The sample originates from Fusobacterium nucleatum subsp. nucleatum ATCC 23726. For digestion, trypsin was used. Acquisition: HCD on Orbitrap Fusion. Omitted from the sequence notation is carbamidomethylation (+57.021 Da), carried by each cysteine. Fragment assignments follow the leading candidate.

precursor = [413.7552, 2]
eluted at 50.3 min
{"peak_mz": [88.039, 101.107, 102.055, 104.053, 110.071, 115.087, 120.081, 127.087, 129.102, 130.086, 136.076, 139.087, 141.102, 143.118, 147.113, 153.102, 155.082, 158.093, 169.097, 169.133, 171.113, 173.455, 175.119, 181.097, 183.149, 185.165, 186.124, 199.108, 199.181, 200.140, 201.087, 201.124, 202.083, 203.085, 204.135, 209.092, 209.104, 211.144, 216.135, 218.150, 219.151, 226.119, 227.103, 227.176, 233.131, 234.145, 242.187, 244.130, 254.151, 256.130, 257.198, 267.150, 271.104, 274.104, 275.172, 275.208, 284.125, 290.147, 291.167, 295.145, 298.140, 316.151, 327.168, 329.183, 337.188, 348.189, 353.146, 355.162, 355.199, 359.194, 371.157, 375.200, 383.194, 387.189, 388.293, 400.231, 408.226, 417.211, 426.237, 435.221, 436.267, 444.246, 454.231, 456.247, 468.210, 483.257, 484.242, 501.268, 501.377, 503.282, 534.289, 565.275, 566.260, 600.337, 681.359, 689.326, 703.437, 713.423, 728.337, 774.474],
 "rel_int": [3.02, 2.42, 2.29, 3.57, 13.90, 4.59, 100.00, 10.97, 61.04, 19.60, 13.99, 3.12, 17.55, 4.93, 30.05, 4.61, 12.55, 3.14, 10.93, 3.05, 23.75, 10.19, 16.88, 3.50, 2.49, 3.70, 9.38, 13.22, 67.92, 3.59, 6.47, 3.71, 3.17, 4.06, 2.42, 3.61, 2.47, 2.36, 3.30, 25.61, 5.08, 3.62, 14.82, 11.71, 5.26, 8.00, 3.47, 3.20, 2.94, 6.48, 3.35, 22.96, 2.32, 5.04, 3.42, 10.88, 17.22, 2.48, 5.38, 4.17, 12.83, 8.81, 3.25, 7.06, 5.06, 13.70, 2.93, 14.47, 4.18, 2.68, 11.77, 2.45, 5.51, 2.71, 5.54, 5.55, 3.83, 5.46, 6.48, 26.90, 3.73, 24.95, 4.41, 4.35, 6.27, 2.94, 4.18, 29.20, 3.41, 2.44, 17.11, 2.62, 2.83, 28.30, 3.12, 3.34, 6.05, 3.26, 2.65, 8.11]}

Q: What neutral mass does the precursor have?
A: A neutral mass of 825.496 Da follows from (m/z − 1.00728) × 2.

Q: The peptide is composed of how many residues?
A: A total of 8 residues.

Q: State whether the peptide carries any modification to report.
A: No, none.

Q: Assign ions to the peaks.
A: 147.113 is y1 | 218.150 is y2 | 444.246 is y4 | 501.268 is y5 | 600.337 is y6 | 713.423 is y7 | 227.176 is b2 | 129.102 is y1-H2O | 130.086 is y1-NH3 | 200.140 is y2-H2O | 201.124 is y2-NH3 | 329.183 is y3-H2O | 426.237 is y4-H2O | 483.257 is y5-H2O | 484.242 is y5-NH3 | 199.181 is a2 | 254.151 is internal VGP | 284.125 is internal GPE | 298.140 is internal PEA | 355.162 is internal GPEA | 383.194 is internal VGPE | 101.107 is imm K | 102.055 is imm E

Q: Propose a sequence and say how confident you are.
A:
* LIVGPEAK	99%

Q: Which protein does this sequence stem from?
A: Fructose-1,6-bisphosphatase (glpX, D5RCD7), residues 133 to 140.

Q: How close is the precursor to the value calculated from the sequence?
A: Error -0.2 ppm vs. calculated m/z 413.7553.